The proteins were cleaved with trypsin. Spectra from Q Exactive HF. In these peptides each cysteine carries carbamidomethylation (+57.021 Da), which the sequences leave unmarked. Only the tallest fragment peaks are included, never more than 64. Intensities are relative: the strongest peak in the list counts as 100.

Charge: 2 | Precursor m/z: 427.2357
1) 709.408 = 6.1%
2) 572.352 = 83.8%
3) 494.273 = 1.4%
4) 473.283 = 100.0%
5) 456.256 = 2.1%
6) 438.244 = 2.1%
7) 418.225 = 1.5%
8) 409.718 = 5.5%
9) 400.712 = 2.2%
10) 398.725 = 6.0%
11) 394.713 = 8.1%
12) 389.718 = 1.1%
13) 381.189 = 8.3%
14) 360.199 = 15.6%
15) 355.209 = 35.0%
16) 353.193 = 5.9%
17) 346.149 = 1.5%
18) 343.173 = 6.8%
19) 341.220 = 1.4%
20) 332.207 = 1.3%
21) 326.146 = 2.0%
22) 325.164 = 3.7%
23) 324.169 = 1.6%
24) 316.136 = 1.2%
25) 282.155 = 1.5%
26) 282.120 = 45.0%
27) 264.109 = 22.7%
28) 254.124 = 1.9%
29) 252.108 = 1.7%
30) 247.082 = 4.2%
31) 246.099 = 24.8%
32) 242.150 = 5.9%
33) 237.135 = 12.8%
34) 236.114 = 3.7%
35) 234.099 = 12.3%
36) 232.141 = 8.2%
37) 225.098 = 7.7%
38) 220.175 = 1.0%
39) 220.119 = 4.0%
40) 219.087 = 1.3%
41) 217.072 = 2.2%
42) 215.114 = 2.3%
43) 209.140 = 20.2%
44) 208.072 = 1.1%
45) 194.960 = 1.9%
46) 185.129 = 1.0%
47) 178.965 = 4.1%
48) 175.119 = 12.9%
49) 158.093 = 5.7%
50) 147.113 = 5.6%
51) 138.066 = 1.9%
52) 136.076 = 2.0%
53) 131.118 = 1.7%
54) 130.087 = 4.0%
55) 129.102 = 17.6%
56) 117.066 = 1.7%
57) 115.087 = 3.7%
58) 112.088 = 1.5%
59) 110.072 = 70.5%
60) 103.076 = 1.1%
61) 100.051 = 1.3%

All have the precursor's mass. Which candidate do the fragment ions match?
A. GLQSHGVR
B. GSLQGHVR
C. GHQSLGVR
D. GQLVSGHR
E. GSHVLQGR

It is E, GSHVLQGR. b and y ions matched to peaks: 2 for A, 4 for B, 2 for C, 2 for D and 11 for E.

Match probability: 99%
Marked peaks: 175.12 [y1]; 232.14 [y2]; 360.20 [y3]; 473.28 [y4]; 572.35 [y5]; 709.41 [y6]; 355.21 [y6++]; 398.73 [y7++]; 282.12 [b3]; 381.19 [b4]; 494.27 [b5]; 158.09 [y1-NH3]; 215.11 [y2-NH3]; 343.17 [y3-NH3]; 456.26 [y4-NH3]; 389.72 [y7-H2O++]; 264.11 [b3-H2O]; 117.07 [a2]; 254.12 [a3]; 353.19 [a4]; 209.14 [int HV-CO]; 225.10 [int SH]; 237.14 [int HV]; 242.15 [int LQ]; 324.17 [int SHV]; 341.22 [int VLQ]; 110.07 [imm. H]; 112.09 [imm. R-NH3]